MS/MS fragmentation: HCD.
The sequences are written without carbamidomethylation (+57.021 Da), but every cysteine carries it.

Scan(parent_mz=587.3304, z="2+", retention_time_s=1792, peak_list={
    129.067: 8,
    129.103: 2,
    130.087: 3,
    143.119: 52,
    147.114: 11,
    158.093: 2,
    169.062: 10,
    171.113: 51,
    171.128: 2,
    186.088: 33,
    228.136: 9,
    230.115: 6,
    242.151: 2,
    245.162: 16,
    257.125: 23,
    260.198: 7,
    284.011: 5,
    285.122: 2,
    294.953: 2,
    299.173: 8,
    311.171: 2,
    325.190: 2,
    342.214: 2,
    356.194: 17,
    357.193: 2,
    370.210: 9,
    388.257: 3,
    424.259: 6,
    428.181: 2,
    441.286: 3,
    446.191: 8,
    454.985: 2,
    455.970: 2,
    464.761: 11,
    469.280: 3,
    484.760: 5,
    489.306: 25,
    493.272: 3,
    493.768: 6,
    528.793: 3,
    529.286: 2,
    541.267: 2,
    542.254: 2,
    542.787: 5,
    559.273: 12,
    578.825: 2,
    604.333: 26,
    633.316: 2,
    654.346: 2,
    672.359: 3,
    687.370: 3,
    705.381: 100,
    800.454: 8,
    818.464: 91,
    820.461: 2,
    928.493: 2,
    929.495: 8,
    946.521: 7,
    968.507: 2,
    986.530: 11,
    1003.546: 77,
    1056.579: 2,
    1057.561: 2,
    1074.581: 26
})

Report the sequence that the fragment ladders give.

At charge 2+, a precursor m/z of 587.3304 gives a neutral mass of 1172.646 Da.

The y-ion series, read from the C-terminus, with a start of 19.018 (water plus a proton):
y1 147.114: +128.096 = K
y2 260.198: +113.084 = L/I
y3 388.257: +128.059 = Q
y4 489.306: +101.049 = T
y5 604.333: +115.027 = D
y6 705.381: +101.048 = T
y7 818.464: +113.083 = L/I
y8 946.521: +128.057 = Q
y9 1003.546: +57.025 = G
y10 1074.581: +71.035 = A
Last y ion to MH+: 99.07 = V

Take a proton (1.007) as the start and read the b series from the N-terminus:
b2 171.113: +170.106 = a gap that may be A + V, or G + L/I (this step gives no order)
b3 228.136: +57.023 = G
b4 356.194: +128.058 = Q
b5 469.280: +113.086 = L/I

Spectrum assigned to VAGQLTDTQIK (calc. 1172.640 Da). Caveat: nothing in these steps tells L from I.

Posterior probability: 0.99
Fragment ions:
147.114 → y1
260.198 → y2
388.257 → y3
489.306 → y4
604.333 → y5
705.381 → y6
818.464 → y7
946.521 → y8
1003.546 → y9
1074.581 → y10
171.113 → b2
228.136 → b3
356.194 → b4
469.280 → b5
129.103 → y1-18
130.087 → y1-17
687.370 → y6-18
800.454 → y7-18
929.495 → y8-17
464.761 → y8-18^2+
493.272 → y9-18^2+
493.768 → y9-17^2+
1056.579 → y10-18
1057.561 → y10-17
528.793 → y10-18^2+
529.286 → y10-17^2+
143.119 → a2
441.286 → a5
129.067 → int. AG
158.093 → int. GQ-28
186.088 → int. GQ
230.115 → int. TQ
242.151 → int. QL
257.125 → int. AGQ
299.173 → int. GQL
370.210 → int. AGQL
446.191 → int. TDTQ